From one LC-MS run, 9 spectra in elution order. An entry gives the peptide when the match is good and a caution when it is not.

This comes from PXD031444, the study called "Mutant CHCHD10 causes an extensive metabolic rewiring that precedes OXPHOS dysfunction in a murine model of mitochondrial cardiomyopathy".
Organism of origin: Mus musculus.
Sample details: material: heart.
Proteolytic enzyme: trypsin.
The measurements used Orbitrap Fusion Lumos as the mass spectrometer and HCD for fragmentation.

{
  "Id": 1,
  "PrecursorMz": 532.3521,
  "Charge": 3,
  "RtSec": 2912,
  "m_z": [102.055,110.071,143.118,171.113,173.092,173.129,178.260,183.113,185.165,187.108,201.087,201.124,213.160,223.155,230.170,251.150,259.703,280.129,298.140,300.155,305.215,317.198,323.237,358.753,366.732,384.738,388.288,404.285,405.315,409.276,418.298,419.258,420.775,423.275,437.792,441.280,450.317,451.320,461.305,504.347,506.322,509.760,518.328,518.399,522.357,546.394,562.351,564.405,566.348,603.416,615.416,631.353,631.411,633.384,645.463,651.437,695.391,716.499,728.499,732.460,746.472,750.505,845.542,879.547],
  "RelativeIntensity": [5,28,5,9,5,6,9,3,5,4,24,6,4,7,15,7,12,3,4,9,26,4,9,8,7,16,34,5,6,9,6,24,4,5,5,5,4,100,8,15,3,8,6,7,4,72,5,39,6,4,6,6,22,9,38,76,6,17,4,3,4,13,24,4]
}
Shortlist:
* K[+304.2071]LVAEVSLK[+304.2071] (95%)
Formula: C61[13C]14H133N13[15N]4O19; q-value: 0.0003; Taxon: Mus musculus; Neutral mass: 1594.034 Da
Fragment matches: 102.055 is E immonium; 143.118 is int(VA-28); 171.113 is int(VA); 173.092 is int(AE-28); 173.129 is int(SL-28); 183.113 is int(SL-18); 185.165 is int(LV-28); 187.108 is int(VS); 201.087 is int(AE); 201.124 is int(SL); 213.160 is int(LV); 300.155 is int(VAE); 305.215 is tag ion; 323.237 is b3^2; 358.753 is b4^2; 405.315 is a1; 423.275 is b5^2; 451.320 is y1; 518.399 is a2; 546.394 is b2; 564.405 is y2; 645.463 is b3; 651.437 is y3; 716.499 is b4; 750.505 is y4; 845.542 is b5; 879.547 is y5

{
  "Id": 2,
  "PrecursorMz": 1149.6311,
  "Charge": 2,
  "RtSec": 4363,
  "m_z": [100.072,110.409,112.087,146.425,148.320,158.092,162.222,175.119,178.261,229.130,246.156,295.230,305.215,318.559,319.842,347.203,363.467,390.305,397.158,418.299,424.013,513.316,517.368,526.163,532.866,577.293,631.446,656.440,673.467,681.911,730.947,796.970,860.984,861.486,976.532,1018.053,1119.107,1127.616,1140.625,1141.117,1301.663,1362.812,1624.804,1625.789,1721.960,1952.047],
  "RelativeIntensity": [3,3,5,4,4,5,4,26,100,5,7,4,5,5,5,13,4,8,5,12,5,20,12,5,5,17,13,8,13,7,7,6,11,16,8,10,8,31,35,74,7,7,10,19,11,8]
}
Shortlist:
* [+304.2071]-LVRPLYSVEVMETETAR with an M+1 precursor (99%)
Formula: C95[13C]7H170N24[15N]2O31S; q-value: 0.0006; Taxon: Mus musculus; Neutral mass: 2297.248 Da (M+1 peak)
Fragment matches: 112.087 is R-17 immonium; 158.092 is y1-17; 175.119 is y1; 229.130 is y2-17; 246.156 is y2; 305.215 is tag ion; 347.203 is y3; 390.305 is a1; 418.299 is b1; 517.368 is b2; 577.293 is y5; 656.440 is b3-17; 673.467 is b3; 730.947 is b10^2; 860.984 is b12^2; 861.486 is b12^2 M+1; 1018.053 is b15-17^2; 1140.625 is parent-17^2; 1141.117 is parent-17^2 M+1; 1624.804 is y14

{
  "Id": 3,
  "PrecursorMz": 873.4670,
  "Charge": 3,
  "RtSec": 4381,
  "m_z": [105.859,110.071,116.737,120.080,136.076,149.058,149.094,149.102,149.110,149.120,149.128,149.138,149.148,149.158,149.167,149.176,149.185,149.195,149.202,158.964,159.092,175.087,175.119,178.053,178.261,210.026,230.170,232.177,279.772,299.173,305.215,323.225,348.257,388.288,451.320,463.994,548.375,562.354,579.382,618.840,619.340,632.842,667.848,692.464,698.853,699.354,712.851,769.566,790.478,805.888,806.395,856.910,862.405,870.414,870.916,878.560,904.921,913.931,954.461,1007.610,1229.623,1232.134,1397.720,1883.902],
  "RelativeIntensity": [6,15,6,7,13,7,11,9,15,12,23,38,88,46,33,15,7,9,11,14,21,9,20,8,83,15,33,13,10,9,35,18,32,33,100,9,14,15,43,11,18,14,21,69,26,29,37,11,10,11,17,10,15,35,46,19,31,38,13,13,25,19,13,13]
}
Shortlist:
* [+304.2071]-SRLETMNQC[+57.0215]WESVLQK[+304.2071] with an M+1 precursor (99%)
Formula: C100[13C]14H187N27[15N]4O34S2; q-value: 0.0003; Taxon: Mus musculus; Neutral mass: 2617.379 Da (M+1 peak)
Fragment matches: 159.092 is W immonium; 305.215 is tag ion; 451.320 is y1; 562.354 is y2-17; 579.382 is y2; 632.842 is b8^2; 692.464 is y3; 712.851 is b9^2; 790.478 is b4; 805.888 is b10^2; 806.395 is b10^2 M+1; 870.414 is b11^2; 870.916 is b11^2 M+1; 878.560 is y5; 904.921 is b12-18^2; 913.931 is b12^2; 954.461 is b13-18^2; 1007.610 is y6

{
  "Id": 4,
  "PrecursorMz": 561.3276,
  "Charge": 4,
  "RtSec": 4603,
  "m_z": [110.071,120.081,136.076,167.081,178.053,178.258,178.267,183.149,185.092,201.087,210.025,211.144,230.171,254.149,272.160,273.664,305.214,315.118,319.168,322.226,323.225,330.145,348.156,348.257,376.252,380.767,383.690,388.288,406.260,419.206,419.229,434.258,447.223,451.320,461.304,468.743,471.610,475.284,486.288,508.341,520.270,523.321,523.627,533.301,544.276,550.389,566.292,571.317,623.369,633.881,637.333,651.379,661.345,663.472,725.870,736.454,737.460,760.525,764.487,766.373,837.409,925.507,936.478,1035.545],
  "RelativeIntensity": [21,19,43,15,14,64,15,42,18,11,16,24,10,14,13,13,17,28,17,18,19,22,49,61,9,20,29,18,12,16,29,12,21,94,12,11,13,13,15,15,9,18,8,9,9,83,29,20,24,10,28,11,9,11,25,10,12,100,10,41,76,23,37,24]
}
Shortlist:
* [+304.2071]-TC[+57.0215]AEAVVPSYVPIVK[+304.2071] with an M+1 precursor (99%)
Formula: C90[13C]14H171N19[15N]4O28S; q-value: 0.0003; Taxon: Mus musculus; Neutral mass: 2241.281 Da (M+1 peak)
Fragment matches: 136.076 is Y immonium; 305.214 is tag ion; 330.145 is int(PSY-18); 348.156 is int(PSY); 380.767 is y4^2; 406.260 is b1; 447.223 is int(VPSY); 451.320 is y1; 544.276 is int(PSYVP); 550.389 is y2; 566.292 is b2; 637.333 is b3; 663.472 is y3; 760.525 is y4; 766.373 is b4; 837.409 is b5; 936.478 is b6; 1035.545 is b7

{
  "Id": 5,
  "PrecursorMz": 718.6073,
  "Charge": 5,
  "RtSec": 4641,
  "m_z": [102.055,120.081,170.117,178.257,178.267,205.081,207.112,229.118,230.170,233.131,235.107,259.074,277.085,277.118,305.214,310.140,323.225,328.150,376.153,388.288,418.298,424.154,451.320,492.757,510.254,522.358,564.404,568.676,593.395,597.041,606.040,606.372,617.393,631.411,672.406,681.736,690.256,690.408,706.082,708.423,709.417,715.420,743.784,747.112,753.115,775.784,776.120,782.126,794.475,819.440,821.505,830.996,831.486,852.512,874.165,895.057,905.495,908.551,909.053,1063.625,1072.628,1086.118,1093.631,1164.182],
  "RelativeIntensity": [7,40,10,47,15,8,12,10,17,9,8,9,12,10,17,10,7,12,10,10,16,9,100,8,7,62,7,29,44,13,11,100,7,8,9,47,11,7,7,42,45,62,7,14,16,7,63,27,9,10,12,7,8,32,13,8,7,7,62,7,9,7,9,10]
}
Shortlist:
* [+304.2071]-FK[+304.2071]K[+304.2071]EEEIPETISFEM[+15.9949]LDAAK[+304.2071] with an M+1 precursor (95%)
Formula: C138[13C]28H267N27[15N]8O48S; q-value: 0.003; Taxon: Mus musculus; Neutral mass: 3588.000 Da (M+1 peak)
Fragment matches: 102.055 is E immonium; 120.081 is F immonium; 207.112 is int(SF-28); 229.118 is int(LD); 235.107 is int(SF); 259.074 is int(EM[+15.9949]-18); 277.085 is int(EM[+15.9949]); 277.118 is int(FE); 305.214 is tag ion; 310.140 is int(PET-18); 328.150 is int(PET); 376.153 is int(M[+15.9949]LD); 424.154 is int(FEM[+15.9949]); 451.320 is y1; 522.358 is y2; 568.676 is b6^3; 593.395 is y3; 606.372 is b7^3; 681.736 is b9^3; 690.408 is y4-18; 708.423 is y4; 715.420 is b10^3; 753.115 is b11^3; 782.126 is b12^3; 821.505 is y5; 852.512 is b6^2; 874.165 is b14^3; 909.053 is b7^2; 1063.625 is b10-18^2; 1072.628 is b10^2

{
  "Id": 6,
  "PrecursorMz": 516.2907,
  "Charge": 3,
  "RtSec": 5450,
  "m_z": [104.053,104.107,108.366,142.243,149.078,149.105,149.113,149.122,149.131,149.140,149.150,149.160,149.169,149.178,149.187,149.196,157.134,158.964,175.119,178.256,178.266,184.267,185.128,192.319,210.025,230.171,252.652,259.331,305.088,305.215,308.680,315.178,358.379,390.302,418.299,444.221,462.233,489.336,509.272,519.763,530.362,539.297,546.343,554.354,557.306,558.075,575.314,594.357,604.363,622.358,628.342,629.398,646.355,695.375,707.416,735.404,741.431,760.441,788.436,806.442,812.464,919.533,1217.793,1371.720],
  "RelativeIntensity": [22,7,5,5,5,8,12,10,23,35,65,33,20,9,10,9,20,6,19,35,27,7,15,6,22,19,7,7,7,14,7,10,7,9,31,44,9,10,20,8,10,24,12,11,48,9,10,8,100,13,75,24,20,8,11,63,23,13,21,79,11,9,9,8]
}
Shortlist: not identified
Neutral mass: 1545.850 Da

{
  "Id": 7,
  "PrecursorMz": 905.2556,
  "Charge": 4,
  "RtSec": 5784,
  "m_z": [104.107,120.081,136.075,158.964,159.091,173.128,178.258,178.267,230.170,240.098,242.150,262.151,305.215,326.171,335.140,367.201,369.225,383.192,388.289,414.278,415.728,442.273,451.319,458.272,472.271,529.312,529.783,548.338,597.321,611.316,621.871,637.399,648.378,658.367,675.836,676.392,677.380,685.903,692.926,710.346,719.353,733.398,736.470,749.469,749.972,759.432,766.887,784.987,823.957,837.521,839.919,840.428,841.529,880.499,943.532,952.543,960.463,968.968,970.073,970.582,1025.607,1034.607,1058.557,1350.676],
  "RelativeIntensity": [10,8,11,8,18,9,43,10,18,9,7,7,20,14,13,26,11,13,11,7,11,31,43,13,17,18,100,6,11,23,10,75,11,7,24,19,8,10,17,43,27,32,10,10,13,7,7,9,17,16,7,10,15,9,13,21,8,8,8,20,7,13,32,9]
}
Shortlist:
* [+304.2071]-HSFGPLDYESLQQELALK[+304.2071]DTVWK[+304.2071] with an M+1 precursor (75%)
* [+304.2071]-HSFGPLDYESLQ[+0.9840]QELALK[+304.2071]DTVWK[+304.2071] (10%)
* [+304.2071]-HSFGPLDYESLQQ[+0.9840]ELALK[+304.2071]DTVWK[+304.2071] (5%)
Taxon: Mus musculus; Neutral mass: 3616.993 Da (M+1 peak)
Fragment matches for the first candidate: 120.081 is F immonium; 136.075 is Y immonium; 159.091 is W immonium; 242.150 is int(LQ); 305.215 is tag ion; 326.171 is int(PLD); 367.201 is b4^2; 383.192 is int(GPLD); 414.278 is a1; 415.728 is b5^2; 442.273 is b1; 451.319 is y1; 472.271 is b6^2; 529.312 is b2; 529.783 is b7^2; 548.338 is int(K[+304.2071]D); 611.316 is b8^2; 637.399 is y2; 648.378 is a3; 658.367 is b3-18; 675.836 is b9^2; 692.926 is y6^2; 710.346 is b10-18^2; 719.353 is b10^2; 733.398 is b4; 736.470 is y3; 749.469 is y7^2; 749.972 is y7^2 M+1; 766.887 is b11-18^2; 784.987 is y8^2; 837.521 is y4; 839.919 is b12^2; 840.428 is b12^2 M+1; 841.529 is y9^2; 943.532 is b6; 952.543 is y5; 970.073 is y11^2; 970.582 is y11^2 M+1; 1058.557 is b7; 1350.676 is b9

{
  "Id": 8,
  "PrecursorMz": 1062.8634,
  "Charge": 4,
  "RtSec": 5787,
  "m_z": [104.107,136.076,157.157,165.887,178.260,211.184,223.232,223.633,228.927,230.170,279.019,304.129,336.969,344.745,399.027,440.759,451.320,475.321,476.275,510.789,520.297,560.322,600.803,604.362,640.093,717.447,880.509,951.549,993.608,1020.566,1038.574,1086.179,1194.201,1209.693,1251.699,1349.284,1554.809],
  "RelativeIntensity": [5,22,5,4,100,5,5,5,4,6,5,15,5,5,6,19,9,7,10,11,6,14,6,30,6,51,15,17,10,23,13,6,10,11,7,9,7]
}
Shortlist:
* [+304.2071]-AVEIYASVAQLTPVDSEALENEANK[+304.2071]IK[+304.2071]K[+304.2071] with an M+1 precursor (75%)
* [+304.2071]-AVEIYASVAQLTPVDSEALEN[+0.9840]EANK[+304.2071]IK[+304.2071]K[+304.2071] (5%)
* [+304.2071]-AVEIYASVAQLTPVDSEALENEAN[+0.9840]K[+304.2071]IK[+304.2071]K[+304.2071] (5%)
* none of these (15%)
Taxon: Mus musculus; Neutral mass: 4247.424 Da (M+1 peak)
Fragment matches for the first candidate: 136.076 is Y immonium; 451.320 is y1; 475.321 is b2; 604.362 is b3; 717.447 is b4; 880.509 is b5; 951.549 is b6; 993.608 is y9^2; 1020.566 is b7-18; 1038.574 is b7; 1349.284 is y16^2

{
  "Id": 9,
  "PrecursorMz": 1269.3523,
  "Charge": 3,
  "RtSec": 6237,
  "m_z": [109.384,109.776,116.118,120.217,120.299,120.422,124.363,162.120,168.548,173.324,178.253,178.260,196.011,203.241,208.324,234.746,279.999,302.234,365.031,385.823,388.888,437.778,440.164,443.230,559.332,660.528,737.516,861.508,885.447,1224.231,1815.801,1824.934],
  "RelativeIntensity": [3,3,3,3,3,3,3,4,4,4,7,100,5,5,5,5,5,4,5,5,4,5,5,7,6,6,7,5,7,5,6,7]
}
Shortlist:
* [+304.2071]-K[+304.2071]PTETQELVQQVLSLATQDSDNPDLRDR with an M+1 precursor (60%)
* none of these (40%)
Neutral mass: 3805.035 Da (M+1 peak)
Fragment matches: 443.230 is y7^2; 559.332 is y4; 737.516 is b1; 885.447 is y7